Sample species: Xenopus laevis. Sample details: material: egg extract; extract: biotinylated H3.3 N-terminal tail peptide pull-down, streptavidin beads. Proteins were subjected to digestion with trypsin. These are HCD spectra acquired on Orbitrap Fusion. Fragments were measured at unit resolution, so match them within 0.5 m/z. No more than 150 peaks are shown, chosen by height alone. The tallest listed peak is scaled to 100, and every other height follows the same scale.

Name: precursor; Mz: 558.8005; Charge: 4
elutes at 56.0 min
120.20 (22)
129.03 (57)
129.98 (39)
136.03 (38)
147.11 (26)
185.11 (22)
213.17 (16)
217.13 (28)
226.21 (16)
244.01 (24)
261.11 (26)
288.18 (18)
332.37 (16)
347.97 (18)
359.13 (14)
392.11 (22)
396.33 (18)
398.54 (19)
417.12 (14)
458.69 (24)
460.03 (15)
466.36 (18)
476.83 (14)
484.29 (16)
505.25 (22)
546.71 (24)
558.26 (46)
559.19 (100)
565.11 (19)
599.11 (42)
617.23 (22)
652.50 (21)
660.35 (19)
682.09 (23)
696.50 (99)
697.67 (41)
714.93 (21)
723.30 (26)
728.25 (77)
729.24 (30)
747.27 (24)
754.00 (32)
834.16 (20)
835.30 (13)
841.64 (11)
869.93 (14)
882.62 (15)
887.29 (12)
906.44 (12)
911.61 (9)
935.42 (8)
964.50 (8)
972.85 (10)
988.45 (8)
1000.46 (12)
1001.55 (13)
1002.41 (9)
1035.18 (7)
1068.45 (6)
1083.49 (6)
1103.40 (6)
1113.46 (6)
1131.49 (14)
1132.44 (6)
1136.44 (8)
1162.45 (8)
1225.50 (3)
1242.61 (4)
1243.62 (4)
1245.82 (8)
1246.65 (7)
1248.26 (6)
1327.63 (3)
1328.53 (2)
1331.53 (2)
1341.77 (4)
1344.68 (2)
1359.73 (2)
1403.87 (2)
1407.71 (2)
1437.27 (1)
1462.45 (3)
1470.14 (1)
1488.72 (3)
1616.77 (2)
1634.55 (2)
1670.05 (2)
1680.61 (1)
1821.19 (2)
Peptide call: KGLNADEISLRPAQSFLMNK (99%)
Modifications: none
Formula: C97H162N28O30S
Monoisotopic mass: 2231.1732 Da
Cleavages seen: 8 of 19
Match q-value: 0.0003
Measured neutral mass: 2231.173 Da
Stretches of unproven order: K1-A5, D6-E7, S9-Q14, S15-F16
Ions assigned:
147.11	y1
261.11	y2
392.11	y3
505.25	y4
696.50	y12++
484.29	b5
728.25	b7
747.27	b14++
129.03	y1-H2O
1616.77	y14-NH3
599.11	b11++ or b6
729.24	b7 13C